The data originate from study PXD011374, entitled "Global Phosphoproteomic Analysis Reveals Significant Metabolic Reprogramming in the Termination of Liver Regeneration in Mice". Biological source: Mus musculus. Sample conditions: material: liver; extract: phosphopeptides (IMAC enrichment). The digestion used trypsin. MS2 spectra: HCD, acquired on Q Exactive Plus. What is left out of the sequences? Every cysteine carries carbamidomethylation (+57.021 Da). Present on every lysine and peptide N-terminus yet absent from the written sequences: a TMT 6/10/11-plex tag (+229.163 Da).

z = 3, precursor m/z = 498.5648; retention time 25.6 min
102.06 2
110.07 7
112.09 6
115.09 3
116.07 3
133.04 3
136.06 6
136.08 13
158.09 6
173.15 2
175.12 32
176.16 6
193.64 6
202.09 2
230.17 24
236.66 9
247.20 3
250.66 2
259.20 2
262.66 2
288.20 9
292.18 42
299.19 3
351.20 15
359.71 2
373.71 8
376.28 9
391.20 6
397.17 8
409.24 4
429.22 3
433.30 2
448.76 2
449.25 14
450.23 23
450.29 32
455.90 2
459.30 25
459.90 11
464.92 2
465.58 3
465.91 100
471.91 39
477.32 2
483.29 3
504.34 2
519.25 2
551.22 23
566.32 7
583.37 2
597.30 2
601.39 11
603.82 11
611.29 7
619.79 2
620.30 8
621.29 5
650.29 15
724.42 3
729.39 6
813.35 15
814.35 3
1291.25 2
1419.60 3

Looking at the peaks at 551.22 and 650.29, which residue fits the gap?
Here the gap is 99.07, a match for valine (V) with its residue mass of 99.07.

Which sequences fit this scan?
1. RNT(+79.97)YVCSER (high, 99%)

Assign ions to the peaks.
- immonium E, 102.06
- immonium R-NH3, 112.09
- immonium C(cam), 133.04
- immonium Y, 136.08
- y1-NH3, 158.09
- y1, 175.12
- b1^2+, 193.64
- tag ion, 230.17
- b2^2+, 250.66
- b3-H3PO4^2+, 292.18
- b4-H3PO4^2+, 373.71
- y3, 391.20
- precursor-H3PO4^3+, 465.91
- b2-NH3, 483.29
- y4, 551.22
- b8-H3PO4^2+, 611.29
- y5, 650.29
- y6, 813.35

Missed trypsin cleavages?
Yes: after R1 (1 in all).

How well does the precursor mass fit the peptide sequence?
Calculation gives m/z 498.5638, hence an error of +1.9 ppm.

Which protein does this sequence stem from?
MAP/microtubule affinity-regulating kinase 3 (Mark3, Q03141), residues 505 to 513.